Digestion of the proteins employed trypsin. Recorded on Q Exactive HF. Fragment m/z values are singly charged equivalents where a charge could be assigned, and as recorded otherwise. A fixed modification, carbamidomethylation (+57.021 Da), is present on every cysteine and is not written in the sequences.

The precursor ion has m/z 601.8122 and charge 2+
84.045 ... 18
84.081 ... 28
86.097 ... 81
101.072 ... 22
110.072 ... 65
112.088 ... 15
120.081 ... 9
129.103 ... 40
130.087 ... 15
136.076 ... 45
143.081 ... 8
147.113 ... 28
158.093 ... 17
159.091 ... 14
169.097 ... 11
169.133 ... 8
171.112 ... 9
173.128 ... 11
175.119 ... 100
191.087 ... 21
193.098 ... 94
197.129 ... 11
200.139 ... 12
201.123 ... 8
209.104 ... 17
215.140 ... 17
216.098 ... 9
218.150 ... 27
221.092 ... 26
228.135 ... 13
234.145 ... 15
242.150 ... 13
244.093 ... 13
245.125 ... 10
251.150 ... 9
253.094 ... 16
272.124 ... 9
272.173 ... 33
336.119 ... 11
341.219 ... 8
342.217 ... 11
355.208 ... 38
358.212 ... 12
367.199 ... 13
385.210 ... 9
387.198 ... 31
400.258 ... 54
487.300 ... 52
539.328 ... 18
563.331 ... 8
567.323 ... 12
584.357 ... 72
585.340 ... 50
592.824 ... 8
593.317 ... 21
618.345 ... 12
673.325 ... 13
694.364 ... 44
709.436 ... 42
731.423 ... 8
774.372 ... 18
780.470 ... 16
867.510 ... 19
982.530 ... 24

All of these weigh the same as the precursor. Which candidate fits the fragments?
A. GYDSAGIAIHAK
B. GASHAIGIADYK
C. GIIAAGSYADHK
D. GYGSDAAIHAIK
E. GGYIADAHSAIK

A, that is, GYDSAGIAIHAK.

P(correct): 99%
Annotation: immonium K-17 (84.081), immonium L/I (86.097), immonium H (110.072), y1-18 (129.103), y1-17 (130.087), immonium Y (136.076), y1 (147.113), a2 (193.098), y2-18 (200.139), y2-17 (201.123), internal SAG (216.098), y2 (218.150), b2 (221.092), internal AGI (242.150), b3 (336.119), y3 (355.208), y5 (539.328), y7 (709.436), y8 (780.470), y9 (867.510), y10 (982.530)